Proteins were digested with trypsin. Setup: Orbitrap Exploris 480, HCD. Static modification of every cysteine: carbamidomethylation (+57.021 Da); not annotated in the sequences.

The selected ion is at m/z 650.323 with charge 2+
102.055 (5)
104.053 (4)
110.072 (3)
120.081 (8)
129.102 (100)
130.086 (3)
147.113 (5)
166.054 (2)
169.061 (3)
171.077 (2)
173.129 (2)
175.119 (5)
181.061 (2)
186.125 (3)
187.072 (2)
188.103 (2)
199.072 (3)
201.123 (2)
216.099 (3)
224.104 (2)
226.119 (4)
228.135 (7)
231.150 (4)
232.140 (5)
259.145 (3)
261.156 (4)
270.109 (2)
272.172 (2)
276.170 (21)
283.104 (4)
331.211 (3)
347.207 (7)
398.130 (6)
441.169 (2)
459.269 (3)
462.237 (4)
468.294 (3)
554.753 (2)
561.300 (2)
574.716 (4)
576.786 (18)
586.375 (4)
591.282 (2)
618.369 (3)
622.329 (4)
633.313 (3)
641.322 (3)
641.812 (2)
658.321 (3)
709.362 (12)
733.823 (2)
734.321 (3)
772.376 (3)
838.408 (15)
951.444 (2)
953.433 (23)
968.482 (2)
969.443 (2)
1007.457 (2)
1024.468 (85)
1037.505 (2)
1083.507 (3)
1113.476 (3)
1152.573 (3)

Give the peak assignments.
{"y1 +R": 175.119, "y2 +G": 232.140, "y3 +V": 331.211, "y4 +Q": 459.269, "y5 +Y": 622.329, "y6 +S": 709.362, "y7 +E": 838.408, "y8 +D": 953.433, "y9 +A": 1024.468, "y10 +K": 1152.573, "y10^2": 576.786, "b2 +FK": 276.170, "b3 +A": 347.207, "b4 +D": 462.237, "b5 +E": 591.282, "b8 +SYQ": 969.443, "y9-17": 1007.457, "b2-17": 259.145, "b10-17^2": 554.753, "precursor-18^2": 641.322, "precursor-17^2": 641.812, "int(AD)": 187.072, "int(QV)": 228.135, "immonium E": 102.055, "immonium F": 120.081}

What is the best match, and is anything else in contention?
FKADESYQVGR
Confidence: almost certain
Other candidates: nothing close

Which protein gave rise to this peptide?
Pyruvate carboxylase (RL4638, Q1MAB7, Rhizobium johnstonii), residues 44 to 54; it is shared, with other genes numbering 10.

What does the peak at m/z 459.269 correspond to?
m/z 459.269 is y4: the last 4 residues (QVGR), charge 1+.

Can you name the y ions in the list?
y1, y2, y3, y4, y5, y6, y7, y8, y9 and y10.

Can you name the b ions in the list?
b2, b3, b4, b5 and b8.